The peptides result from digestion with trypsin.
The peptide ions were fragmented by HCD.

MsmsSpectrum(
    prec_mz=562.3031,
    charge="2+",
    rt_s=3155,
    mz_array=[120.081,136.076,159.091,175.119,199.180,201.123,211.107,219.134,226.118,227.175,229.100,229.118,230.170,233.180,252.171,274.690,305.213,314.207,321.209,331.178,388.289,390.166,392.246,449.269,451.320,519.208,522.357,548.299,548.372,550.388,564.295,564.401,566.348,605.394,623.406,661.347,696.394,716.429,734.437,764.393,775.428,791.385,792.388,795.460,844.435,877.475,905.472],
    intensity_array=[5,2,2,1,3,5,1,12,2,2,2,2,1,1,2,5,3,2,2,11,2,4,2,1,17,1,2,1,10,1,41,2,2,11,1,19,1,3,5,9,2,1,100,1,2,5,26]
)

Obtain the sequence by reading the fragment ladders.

Precursor at m/z 562.3031 and 2+, hence neutral mass 1122.592 Da.

Start at 1.007 (a proton) and follow the b series from the N-terminus:
b1 392.246: +391.239 = S with the terminal +304.21
b2 449.269: +57.023 = G
b3 564.295: +115.026 = D
b4 661.347: +97.052 = P
b5 792.388: +131.041 = M
b6 905.472: +113.084 = L/I
Going from the last b ion to the whole peptide (MH+ minus water): 200.12 = a gap that may be L/I + S, or T + V (this step gives no order)

That gives [TMTpro]-SGDPML<gap 200.12>; these steps do not settle the rest. L stands for leucine or isoleucine, which have the same mass.

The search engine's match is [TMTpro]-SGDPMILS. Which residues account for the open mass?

- LS: calculated 200.116, observed 200.12
Its calculated mass is 1122.592 Da, and the precursor gives 1122.592.

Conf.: 0.99
Fragment assignments: 199.180 (internal IL-CO), 201.123 (y2-H2O), 219.134 (y2), 227.175 (internal IL), 229.100 (internal PM), 305.213 (intact tag), 314.207 (y3-H2O), 392.246 (b1), 449.269 (b2), 564.295 (b3), 661.347 (b4), 764.393 (a5), 792.388 (b5), 877.475 (a6), 905.472 (b6)